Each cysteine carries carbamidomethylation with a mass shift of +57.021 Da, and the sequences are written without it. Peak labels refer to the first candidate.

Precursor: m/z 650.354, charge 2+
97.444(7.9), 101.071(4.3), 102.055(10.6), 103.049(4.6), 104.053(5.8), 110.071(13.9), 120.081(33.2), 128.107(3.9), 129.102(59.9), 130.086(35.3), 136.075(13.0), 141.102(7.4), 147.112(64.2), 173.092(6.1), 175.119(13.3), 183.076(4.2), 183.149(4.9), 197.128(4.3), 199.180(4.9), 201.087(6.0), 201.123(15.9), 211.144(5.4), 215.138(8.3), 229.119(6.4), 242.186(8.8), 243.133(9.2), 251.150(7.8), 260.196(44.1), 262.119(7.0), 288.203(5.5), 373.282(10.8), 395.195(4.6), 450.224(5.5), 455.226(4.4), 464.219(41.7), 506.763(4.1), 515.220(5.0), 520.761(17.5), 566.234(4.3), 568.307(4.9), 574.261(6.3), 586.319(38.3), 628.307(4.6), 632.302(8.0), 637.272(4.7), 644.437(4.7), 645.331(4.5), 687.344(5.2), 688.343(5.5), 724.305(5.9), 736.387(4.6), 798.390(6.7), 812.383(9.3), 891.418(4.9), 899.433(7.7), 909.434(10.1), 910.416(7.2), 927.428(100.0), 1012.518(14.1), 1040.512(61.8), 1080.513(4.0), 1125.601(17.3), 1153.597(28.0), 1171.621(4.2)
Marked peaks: 147.112 [y1 +K]; 260.196 [y2 +L]; 373.282 [y3 +I]; 251.150 [b2 +LH]; 798.390 [b6]; 927.428 [b7 +E]; 464.219 [b7++]; 1040.512 [b8 +I]; 520.761 [b8++]; 1153.597 [b9 +L]; 129.102 [y1-H2O]; 130.086 [y1-NH3]; 242.186 [y2-H2O]; 899.433 [a7]; 1012.518 [a8]; 1125.601 [a9]; 215.138 [internal-EI-CO]; 243.133 [internal-EI]; 102.055 [immonium E]; 110.071 [immonium H]; 120.081 [immonium F]
Top candidate: LHREDFEILK, 50%; else LHREDFEIIK, 50%

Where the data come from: The biological source of the sample is Mus musculus. Sample conditions: material: whole brain lysate immunoprecipitate; treatment: anti-Gαo IP, GTPγS; dose: 100 µM nucleotide; extract: gel plug in-gel tryptic digest. The peptides result from digestion with trypsin. MS instrument: Q Exactive Plus | fragmentation: HCD.